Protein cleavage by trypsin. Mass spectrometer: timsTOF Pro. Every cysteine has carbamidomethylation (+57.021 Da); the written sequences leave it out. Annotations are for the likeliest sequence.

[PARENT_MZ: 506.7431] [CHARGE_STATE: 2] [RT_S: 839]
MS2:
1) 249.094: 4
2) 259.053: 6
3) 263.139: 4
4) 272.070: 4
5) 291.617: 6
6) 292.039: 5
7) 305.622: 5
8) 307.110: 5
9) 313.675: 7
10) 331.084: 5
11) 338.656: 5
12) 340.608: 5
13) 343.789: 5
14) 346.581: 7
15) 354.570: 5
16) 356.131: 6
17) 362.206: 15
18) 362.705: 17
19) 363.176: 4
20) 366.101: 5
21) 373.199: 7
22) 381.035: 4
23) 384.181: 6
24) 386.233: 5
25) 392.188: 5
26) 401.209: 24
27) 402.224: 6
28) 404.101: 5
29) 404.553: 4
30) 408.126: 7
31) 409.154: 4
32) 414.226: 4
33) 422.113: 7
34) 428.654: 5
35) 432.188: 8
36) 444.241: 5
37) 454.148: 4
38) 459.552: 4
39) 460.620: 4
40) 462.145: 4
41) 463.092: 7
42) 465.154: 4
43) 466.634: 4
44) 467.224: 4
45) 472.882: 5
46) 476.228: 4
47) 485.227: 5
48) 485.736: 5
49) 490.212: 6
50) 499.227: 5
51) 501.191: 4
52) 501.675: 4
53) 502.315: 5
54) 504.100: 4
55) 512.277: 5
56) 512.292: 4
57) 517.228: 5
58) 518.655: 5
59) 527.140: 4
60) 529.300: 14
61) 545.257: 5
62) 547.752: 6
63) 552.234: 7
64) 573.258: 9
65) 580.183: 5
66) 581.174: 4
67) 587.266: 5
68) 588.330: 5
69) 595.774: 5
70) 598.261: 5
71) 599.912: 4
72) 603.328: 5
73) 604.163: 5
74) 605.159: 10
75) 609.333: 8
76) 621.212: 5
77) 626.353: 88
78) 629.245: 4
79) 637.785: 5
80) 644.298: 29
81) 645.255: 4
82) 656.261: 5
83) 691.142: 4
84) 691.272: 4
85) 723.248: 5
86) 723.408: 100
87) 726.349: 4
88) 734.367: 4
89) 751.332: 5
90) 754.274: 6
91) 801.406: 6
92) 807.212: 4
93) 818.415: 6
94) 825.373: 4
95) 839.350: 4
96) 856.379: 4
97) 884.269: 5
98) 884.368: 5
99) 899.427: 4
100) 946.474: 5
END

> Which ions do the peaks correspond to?
y3 (401.21); y4 (529.30); y5 (626.35); y6 (723.41); y6++ (362.21); y3-NH3 (384.18); y4-NH3 (512.28); y5-NH3 (609.33)

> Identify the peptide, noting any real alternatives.
ECPPKPER - 98%